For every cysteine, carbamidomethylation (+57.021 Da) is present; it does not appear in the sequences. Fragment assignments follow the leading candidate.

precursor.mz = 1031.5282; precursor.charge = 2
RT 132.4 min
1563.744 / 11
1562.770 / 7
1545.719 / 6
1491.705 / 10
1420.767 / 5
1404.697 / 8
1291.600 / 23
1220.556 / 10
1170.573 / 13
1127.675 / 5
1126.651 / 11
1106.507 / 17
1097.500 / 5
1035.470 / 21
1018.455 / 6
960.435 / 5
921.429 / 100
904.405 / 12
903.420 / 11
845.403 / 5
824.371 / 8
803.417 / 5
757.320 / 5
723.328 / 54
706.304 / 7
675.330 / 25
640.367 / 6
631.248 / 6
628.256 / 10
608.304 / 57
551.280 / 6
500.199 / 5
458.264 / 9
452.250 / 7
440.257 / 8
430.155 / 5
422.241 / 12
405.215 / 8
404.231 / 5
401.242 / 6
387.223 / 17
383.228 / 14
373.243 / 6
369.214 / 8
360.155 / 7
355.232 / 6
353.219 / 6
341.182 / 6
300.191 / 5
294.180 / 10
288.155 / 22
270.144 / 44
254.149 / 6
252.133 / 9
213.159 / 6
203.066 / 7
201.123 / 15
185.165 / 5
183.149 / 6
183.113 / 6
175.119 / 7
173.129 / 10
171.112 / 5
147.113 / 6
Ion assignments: y1 +K at 147.113 | y2 +F at 294.180 | y3 +Q at 422.241 | y4 +E at 551.280 | y5 +G at 608.304 | y6 +N[+0.9840] at 723.328 | y7 +T at 824.371 | y8 +P at 921.429 | y9 +N at 1035.470 | y10 +A at 1106.507 | y11 +N at 1220.556 | y12 +A at 1291.600 | y13 +L at 1404.697 | y14 +S at 1491.705 | b2 +IS at 201.123 | b3 +S at 288.155 | b4 +L at 401.242 | y3-H2O at 404.231 | y3-NH3 at 405.215 | y6-NH3 at 706.304 | y8-H2O at 903.420 | y8-NH3 at 904.405 | y9-NH3 at 1018.455 | y15-NH3 at 1545.719 | b2-H2O at 183.113 | b3-H2O at 270.144 | b4-H2O at 383.228 | b7-H2O at 640.367 | a2 at 173.129 | a4 at 373.243 | int VA at 171.112 | int LV-CO at 185.165 | int LV at 213.159 | int SLV at 300.191 | int SSLV at 387.223 | int N[+0.9840]GEQ at 430.155 | int PTN[+0.9840]GE at 500.199 | int PTN[+0.9840]GEQ at 628.256
ID: ISSLVASLANANPTN[+0.9840]GEQFK
P(correct): 99%
Close rivals: none in contention
Elemental formula: C89H144N24O32
Calculated monoisotopic mass: 2061.0378 Da
Mass error: +1.9 ppm
Intensity explained: 74%
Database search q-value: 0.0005

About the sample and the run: The analysed material came from Schistosoma mansoni. Recorded for this sample: material: male head; time: adult, 45 days after mouse infection; sex: male. Proteolysis: trypsin.